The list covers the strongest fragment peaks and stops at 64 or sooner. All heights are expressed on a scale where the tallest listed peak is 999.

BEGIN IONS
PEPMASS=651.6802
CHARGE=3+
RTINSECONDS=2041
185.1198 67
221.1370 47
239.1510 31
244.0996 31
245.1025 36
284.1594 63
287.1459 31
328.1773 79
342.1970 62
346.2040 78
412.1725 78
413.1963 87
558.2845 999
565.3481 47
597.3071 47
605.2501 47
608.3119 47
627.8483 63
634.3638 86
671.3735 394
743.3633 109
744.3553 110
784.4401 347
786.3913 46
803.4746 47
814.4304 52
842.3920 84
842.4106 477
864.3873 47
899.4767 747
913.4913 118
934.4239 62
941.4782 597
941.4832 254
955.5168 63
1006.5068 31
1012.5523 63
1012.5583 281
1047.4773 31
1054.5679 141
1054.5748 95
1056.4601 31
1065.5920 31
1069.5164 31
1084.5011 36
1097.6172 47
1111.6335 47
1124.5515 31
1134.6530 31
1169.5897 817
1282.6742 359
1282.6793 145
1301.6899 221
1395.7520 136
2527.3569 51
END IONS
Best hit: LC[Carbamidomethyl]RPSEVVLDILPDAQK 0.99
PTMs: carbamidomethylation on C2 | Theoretical neutral mass: 1952.0401 Da | Precursor mass error: -10.9 ppm | Matched intensity: 63% | Bond coverage: 8 of 16 | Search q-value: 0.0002 | Observed mass: 1952.019 Da | Residues whose order the peaks leave open: L1-E6, P13-D14, A15-K17
Interpreted peaks: 342.1970: int. LDI, 346.2040: y3+, 413.1963: b3-NH3+, 558.2845: y5+, 671.3735: y6+, 743.3633: b6+, 784.4401: y7+, 842.4106: b7+, 899.4767: y8+, 913.4913: a8+, 941.4832: b8+, 1012.5583: y9+, 1054.5748: b9+, 1111.6335: y10+, 1169.5897: b10+, 1282.6793: b11+, 1395.7520: b12+

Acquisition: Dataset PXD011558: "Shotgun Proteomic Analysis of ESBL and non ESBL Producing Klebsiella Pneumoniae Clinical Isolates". Material from Klebsiella pneumoniae subsp. pneumoniae KP5-1 was analysed. The digestion used trypsin. Spectra were acquired on TripleTOF 5600.